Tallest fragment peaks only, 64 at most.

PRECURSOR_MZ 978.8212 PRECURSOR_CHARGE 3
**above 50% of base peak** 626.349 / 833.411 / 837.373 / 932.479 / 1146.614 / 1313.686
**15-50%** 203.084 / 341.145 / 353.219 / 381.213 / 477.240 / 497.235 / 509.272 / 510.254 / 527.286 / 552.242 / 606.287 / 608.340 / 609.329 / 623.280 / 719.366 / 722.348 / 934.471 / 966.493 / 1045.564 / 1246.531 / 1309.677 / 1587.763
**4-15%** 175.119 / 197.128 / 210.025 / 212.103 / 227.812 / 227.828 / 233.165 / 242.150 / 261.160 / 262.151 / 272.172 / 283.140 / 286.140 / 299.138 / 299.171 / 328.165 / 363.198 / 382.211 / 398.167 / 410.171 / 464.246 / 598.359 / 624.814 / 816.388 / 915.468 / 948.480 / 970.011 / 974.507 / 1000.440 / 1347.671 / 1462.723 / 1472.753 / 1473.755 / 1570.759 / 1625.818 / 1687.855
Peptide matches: {"QLGVEVPQDPNAVDYYTLVNLENTSR": "99%"}
Formula: C128H200N34O45
Calculated mass: 2933.4407 Da
Mass error: +0.4 ppm
Share of listed intensity explained: 71%
Bond coverage: 18 of 25
Measured neutral mass: 2933.442 Da
What each peak is: 175.119 -> y1; 262.151 -> y2; 363.198 -> y3; 477.240 -> y4; 606.287 -> y5; 719.366 -> y6; 833.411 -> y7; 932.479 -> y8; 1045.564 -> y9; 1146.614 -> y10; 1309.677 -> y11; 1472.753 -> y12; 1587.763 -> y13; 242.150 -> b2; 299.171 -> b3; 527.286 -> b5; 626.349 -> b6; 966.493 -> b9; 1347.671 -> b13; 1462.723 -> b14; 816.388 -> y7-NH3; 1570.759 -> y13-NH3; 381.213 -> b4-NH3; 509.272 -> b5-H2O; 510.254 -> b5-NH3; 608.340 -> b6-H2O; 609.329 -> b6-NH3; 948.480 -> b9-H2O; 598.359 -> a6; 197.128 -> VP internal; 212.103 -> PN internal; 283.140 -> PNA internal; 286.140 -> GVE internal; 341.145 -> PQD internal; 382.211 -> PNAV internal; 398.167 -> DPNA internal; 497.235 -> PNAVD internal; 552.242 -> PQDPN internal; 623.280 -> PQDPNA internal; 1473.755 -> y12 isotope

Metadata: For digestion, trypsin was used. Instrument used: Orbitrap Exploris 240.